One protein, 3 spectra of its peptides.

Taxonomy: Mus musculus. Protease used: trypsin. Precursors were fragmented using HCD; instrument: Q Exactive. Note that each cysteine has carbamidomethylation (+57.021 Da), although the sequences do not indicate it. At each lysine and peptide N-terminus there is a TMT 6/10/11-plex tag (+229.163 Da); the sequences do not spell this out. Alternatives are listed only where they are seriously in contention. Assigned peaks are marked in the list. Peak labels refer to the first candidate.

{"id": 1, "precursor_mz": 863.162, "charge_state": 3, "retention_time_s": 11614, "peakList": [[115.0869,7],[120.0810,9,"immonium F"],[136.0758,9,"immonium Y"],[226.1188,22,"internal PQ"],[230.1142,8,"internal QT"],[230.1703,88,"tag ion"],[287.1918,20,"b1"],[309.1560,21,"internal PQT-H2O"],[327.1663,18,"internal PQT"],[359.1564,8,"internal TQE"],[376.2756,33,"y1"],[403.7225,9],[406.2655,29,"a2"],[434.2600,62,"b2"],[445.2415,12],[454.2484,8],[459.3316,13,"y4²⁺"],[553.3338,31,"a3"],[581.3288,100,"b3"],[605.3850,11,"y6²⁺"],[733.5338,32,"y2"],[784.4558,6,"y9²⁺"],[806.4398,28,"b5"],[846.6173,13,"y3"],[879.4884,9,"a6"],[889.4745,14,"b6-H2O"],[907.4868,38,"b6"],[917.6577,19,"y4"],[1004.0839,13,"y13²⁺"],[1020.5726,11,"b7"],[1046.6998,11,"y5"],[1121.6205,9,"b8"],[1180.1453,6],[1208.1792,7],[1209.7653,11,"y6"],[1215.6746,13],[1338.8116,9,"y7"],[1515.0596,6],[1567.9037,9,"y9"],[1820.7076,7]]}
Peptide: GFFPQTITQEYEAIKK - almost certain

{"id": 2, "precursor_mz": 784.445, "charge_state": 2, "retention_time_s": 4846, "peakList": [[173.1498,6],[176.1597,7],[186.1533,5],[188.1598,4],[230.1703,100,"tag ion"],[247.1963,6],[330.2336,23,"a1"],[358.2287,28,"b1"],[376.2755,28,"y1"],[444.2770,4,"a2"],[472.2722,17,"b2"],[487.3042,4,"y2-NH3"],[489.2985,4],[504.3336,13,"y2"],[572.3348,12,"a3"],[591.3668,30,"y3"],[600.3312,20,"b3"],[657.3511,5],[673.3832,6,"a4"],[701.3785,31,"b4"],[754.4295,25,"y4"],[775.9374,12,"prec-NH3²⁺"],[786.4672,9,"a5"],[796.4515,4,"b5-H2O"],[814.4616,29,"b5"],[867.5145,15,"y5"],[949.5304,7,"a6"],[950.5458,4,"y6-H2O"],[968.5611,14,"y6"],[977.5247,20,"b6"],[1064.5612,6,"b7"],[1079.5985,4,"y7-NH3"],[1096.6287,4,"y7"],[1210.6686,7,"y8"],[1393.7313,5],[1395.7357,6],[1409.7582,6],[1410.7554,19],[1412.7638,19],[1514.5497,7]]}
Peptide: QNQTLYSQK - almost certain

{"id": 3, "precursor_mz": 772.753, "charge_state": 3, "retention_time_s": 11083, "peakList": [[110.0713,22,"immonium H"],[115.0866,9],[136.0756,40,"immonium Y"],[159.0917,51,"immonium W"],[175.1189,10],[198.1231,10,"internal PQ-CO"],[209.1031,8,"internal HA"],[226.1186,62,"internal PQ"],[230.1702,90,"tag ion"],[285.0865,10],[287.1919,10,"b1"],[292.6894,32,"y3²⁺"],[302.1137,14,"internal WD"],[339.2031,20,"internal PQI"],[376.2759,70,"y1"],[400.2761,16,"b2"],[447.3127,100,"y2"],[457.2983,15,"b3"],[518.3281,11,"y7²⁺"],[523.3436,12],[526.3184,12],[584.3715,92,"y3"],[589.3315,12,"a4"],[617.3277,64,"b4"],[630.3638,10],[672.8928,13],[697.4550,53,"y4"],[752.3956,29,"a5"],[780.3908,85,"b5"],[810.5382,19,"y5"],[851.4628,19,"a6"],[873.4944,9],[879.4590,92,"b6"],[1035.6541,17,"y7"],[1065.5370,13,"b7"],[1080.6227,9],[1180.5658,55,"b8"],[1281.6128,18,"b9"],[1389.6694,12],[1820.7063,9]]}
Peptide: GIGCYVWDTPQILHAK - almost certain

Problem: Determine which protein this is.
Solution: Nebulin (Neb, A0A571BF58).